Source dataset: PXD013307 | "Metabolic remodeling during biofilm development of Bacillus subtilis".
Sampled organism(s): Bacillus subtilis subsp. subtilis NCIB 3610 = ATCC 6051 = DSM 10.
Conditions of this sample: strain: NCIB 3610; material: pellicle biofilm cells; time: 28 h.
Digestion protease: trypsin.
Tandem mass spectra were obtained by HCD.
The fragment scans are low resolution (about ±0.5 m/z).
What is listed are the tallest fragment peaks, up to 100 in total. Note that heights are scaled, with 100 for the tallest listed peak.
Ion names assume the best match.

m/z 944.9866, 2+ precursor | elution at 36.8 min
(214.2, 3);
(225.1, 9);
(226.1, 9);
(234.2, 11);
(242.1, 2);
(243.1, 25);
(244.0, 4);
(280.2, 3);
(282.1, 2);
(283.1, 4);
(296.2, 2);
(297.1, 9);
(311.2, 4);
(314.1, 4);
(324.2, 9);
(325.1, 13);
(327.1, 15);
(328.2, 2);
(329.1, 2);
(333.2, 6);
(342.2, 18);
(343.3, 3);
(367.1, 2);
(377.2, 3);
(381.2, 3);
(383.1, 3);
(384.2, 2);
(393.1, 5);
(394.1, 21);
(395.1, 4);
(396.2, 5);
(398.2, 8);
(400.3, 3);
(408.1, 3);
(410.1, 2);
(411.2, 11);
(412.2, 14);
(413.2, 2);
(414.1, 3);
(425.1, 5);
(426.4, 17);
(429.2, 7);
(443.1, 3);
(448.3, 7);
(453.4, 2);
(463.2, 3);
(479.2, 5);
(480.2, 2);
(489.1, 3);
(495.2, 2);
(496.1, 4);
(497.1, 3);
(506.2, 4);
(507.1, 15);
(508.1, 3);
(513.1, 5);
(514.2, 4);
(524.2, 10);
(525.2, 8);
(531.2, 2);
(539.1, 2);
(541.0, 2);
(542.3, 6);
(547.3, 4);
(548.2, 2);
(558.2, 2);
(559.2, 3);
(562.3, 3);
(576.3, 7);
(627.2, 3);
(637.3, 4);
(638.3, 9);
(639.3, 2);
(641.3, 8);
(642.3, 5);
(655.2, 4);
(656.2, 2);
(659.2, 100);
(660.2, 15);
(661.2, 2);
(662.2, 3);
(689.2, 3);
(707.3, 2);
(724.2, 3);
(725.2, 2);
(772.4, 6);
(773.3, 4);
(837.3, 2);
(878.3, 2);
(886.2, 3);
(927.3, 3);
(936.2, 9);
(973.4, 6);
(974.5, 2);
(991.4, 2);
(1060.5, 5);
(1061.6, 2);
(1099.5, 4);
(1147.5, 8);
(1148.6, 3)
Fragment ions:
225.1 b2-H2O
226.1 b2-NH3
234.2 y2
243.1 b2
324.2 b3-H2O
325.1 b3-NH3
333.2 y3
342.2 b3
411.2 b4-H2O
412.2 b4-NH3
413.2 b4-NH3 M+1
429.2 b4
448.3 y4
524.2 b5-H2O
542.3 b5
562.3 y5
638.3 b6-NH3
639.3 b6-NH3 M+1
641.3 y6-H2O
659.2 y6
660.2 y6 M+1
772.4 y7
773.3 y7 M+1
936.2 parent-H2O++
1060.5 y10
1061.6 y10 M+1
1099.5 b11-H2O
1147.5 y11
1148.6 y11 M+1
Matches:
1) QNVSLISSSSNIPNDVSK - secure, 99%
Mods: none
Error: +2.6 ppm
Matched intensity: 53%
Bond coverage: 12 of 17
Source protein: Probable peptide export ATP-binding protein YydI (yydI, Q45593)
Residues: 60-77